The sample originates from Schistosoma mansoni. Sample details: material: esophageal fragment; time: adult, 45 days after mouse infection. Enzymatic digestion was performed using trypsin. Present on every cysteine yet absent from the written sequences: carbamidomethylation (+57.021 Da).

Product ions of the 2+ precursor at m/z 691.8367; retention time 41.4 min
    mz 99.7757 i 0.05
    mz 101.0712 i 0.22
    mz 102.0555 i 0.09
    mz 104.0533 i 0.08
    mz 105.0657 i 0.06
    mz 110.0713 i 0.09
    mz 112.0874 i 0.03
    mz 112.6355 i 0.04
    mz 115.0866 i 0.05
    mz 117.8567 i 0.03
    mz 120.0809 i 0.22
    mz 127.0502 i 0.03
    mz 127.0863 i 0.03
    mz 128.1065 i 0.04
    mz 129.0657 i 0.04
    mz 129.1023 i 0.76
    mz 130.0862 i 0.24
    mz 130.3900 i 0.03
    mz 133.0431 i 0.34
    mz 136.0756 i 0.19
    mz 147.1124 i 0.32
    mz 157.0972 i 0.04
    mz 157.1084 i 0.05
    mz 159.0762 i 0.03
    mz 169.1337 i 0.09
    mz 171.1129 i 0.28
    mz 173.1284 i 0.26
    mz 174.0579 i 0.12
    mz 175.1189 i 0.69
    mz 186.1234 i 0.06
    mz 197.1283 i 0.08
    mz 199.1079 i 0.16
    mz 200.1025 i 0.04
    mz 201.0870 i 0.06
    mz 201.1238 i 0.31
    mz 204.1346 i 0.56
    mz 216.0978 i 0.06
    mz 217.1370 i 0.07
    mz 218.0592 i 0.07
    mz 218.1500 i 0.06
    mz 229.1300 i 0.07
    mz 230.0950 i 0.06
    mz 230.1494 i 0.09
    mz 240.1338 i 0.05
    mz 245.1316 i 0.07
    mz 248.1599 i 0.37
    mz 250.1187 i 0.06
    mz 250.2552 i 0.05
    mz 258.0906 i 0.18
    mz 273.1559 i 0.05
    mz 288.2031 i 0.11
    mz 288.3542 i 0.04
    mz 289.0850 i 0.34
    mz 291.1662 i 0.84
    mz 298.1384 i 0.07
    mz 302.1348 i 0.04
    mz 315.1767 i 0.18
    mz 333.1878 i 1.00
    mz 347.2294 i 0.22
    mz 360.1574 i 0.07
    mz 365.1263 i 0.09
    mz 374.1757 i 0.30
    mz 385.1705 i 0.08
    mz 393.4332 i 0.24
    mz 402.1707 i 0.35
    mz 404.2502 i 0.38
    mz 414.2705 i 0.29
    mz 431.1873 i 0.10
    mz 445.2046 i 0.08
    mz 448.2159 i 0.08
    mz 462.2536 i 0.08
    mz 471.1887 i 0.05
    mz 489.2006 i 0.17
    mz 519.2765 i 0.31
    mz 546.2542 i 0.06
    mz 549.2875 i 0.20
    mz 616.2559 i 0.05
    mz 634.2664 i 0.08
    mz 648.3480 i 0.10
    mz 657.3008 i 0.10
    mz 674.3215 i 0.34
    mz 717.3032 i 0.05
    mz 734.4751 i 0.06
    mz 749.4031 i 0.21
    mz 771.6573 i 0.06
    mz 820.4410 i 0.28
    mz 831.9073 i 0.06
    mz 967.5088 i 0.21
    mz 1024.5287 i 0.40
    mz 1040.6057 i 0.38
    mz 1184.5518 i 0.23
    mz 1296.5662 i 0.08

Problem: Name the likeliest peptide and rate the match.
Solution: TPCGFATVSDVTK 99%

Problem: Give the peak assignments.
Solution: 120.0809: F immonium | 129.1023: y1-18 | 130.0862: y1-17 | 133.0431: C(cam) immonium | 147.1124: y1 | 171.1129: a2 | 199.1079: b2 | 230.1494: y2-18 | 248.1599: y2 | 302.1348: int VSD | 347.2294: y3 | 365.1263: int CGF | 462.2536: y4 | 549.2875: y5 | 616.2559: b6-18 | 634.2664: b6 | 717.3032: b7-18 | 749.4031: y7 | 820.4410: y8 | 967.5088: y9 | 1024.5287: y10 | 1184.5518: y11